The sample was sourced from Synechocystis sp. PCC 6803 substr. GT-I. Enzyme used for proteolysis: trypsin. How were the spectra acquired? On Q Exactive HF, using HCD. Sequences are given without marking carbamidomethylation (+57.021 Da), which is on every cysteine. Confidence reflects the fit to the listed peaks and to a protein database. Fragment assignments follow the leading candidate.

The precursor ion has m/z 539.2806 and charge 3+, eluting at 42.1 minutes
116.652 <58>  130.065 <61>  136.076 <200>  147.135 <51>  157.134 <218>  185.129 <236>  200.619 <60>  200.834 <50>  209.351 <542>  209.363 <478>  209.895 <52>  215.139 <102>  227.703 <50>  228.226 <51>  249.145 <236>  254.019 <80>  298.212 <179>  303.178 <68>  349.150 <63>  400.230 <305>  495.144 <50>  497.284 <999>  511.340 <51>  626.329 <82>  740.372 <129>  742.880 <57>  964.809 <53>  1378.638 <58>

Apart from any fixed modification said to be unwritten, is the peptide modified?
None.

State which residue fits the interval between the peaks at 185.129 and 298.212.
The peaks are 113.083 apart, matching leucine or isoleucine (L/I) with residue mass 113.084.

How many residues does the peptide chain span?
The peptide has 15 residues.

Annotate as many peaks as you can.
303.178: y3, 400.230: y4, 200.619: y4^2+, 497.284: y5, 249.145: y5^2+, 626.329: y6, 740.372: y7, 185.129: b2, 298.212: b3, 157.134: a2, 349.150: YGQ internal, 136.076: imm Y

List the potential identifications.
IALVYGQMNEPPGAR
Match probability: 0.99

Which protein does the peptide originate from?
ATP synthase subunit beta (atpD, P26527), residues 222 to 236.